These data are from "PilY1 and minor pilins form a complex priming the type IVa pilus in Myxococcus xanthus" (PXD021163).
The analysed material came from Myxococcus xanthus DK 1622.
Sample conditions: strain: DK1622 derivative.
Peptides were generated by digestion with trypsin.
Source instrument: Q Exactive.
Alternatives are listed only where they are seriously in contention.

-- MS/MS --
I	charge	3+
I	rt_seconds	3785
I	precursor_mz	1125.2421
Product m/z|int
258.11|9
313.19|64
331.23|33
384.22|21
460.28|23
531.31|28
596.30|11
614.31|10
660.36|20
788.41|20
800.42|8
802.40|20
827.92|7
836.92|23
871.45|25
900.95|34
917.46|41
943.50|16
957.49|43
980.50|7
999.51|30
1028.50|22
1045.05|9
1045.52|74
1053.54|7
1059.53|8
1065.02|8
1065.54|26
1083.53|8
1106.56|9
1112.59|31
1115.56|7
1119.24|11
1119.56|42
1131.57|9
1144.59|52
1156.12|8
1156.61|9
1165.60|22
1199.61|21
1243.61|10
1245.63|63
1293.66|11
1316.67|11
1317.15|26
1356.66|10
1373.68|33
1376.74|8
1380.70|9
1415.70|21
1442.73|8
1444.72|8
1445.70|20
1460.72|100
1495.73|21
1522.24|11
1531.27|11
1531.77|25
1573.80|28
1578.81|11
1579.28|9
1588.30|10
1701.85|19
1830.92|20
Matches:
- AQLATEKEQLSSEKEQLSQTVQEQEAELAK	99%
Mods: none
Precursor error: +4.4 ppm
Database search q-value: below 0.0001
Taxon: Myxococcus xanthus
Order taken from the database: A1-L3, T5-E6, S12-E13, L28-K30
Peak identities: 258.11 is int. EQ, 313.19 is b(3), 331.23 is y(3), 384.22 is b(4), 460.28 is y(4), 531.31 is y(5), 596.30 is b(6)-H2O, 614.31 is b(6), 660.36 is y(6), 788.41 is y(7), 827.92 is b(15)-H2O++, 836.92 is b(15)++, 871.45 is b(8), 900.95 is b(16)++, 917.46 is y(8), 957.49 is b(17)++, 999.51 is b(9), 1028.50 is y(9)-NH3, 1045.52 is y(9), 1106.56 is b(20)-H2O++, 1112.59 is b(10), 1115.56 is b(20)++, 1119.24 is prec-H2O+++, 1119.56 is prec-NH3+++, 1131.57 is y(20)++, 1144.59 is y(10), 1199.61 is b(11), 1243.61 is y(22)-NH3++, 1245.63 is y(11), 1293.66 is b(23)++, 1316.67 is y(23)++, 1356.66 is y(12)-NH3, 1373.68 is y(12), 1380.70 is y(24)++, 1415.70 is b(13), 1460.72 is y(13), 1495.73 is y(26)++, 1522.24 is b(27)++, 1531.27 is y(27)++, 1531.77 is y(27)++ M+1, 1573.80 is y(14), 1579.28 is y(28)-NH3++, 1701.85 is y(15), 1830.92 is y(16)